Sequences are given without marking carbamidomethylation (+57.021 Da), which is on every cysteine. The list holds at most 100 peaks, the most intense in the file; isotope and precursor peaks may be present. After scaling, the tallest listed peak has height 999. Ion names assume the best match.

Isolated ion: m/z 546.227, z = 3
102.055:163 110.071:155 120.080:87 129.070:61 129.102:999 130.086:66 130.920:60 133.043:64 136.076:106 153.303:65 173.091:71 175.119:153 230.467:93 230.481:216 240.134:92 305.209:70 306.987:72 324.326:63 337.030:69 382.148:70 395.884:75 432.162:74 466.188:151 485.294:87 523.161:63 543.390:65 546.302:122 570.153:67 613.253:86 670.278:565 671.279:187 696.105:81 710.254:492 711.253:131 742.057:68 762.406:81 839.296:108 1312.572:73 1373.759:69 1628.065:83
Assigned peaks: E immonium 102.055; F immonium 120.080; a1 133.043; Y immonium 136.076; y1 175.119; b3 432.162; y3 466.188; y4 613.253; y5 670.278; y5 isotope 671.279; b5 710.254; b5 isotope 711.253; b6 839.296
Interpretation: CRDYDEKGFCMR
Match confidence: 0.99
Could also be: nothing close
Mods: only the fixed ones
Intensity explained: 43%
Backbone bonds with an ion: 7 of 11
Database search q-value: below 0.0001
Protein match: RNA-binding protein 26 (RBM26, Q5T8P6)
Protein positions: 294-305

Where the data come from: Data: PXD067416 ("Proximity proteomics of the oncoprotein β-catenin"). Sample organism: Homo sapiens. Recorded for this sample: strain: HEK293T; material: cells, streptavidin pull-down of biotinylated proteins; treatment: biotin; dose: 500 µM biotin; time: 3 h biotin labelling; medium: DMEM with 10% fetal bovine serum. Digestion of the proteins employed trypsin. The fragmentation method was HCD, and the measurements were made on LTQ Orbitrap Velos.